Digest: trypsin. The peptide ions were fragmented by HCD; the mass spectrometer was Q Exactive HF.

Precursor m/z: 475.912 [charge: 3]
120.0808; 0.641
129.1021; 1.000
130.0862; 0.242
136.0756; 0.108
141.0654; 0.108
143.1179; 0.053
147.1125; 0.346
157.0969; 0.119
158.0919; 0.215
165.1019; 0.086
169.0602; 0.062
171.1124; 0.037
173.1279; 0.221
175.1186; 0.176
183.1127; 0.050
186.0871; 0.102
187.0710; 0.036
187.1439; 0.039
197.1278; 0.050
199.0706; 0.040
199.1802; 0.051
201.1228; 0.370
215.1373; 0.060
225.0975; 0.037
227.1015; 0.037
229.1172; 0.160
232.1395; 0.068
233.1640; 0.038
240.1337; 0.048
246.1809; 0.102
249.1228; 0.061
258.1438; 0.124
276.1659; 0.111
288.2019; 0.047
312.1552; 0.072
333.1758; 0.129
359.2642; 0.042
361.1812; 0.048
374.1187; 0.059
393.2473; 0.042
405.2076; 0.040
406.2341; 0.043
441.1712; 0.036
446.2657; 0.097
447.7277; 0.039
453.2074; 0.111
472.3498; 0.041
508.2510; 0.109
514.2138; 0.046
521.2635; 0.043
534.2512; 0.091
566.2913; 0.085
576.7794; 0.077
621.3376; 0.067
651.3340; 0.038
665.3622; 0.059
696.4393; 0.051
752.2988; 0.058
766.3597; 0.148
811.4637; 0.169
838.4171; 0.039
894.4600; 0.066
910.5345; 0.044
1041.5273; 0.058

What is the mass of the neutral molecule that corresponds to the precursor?
Using (m/z − 1.00728) × 3, the mass is 1424.714 Da.

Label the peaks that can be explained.
120.0808 [F immonium] | 129.1021 [a2] | 130.0862 [y1-NH3] | 147.1125 [y1] | 157.0969 [b2] | 197.1278 [y3^2+] | 201.1228 [int. VE-CO] | 229.1172 [int. VE] | 246.1809 [y2] | 374.1187 [int. DEE] | 393.2473 [y3] | 447.7277 [y7^2+] | 521.2635 [y8^2+] | 576.7794 [y9-H2O^2+] | 651.3340 [y5] | 766.3597 [y6] | 894.4600 [y7] | 1041.5273 [y8]

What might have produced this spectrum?
GVVEFKDEEFVK
Assignment confidence: 99%

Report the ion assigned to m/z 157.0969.
At m/z 157.0969 the ion is b2, which denotes the first 2 residues (GV), charge 1+.

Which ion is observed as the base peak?
m/z 129.1021 is identified as a2, representing the first 2 residues (GV), charge 1+, minus CO.

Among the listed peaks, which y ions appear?
y1, y2, y3, y5, y6, y7 and y8.

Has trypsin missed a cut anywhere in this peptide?
It contains 1, located after K6.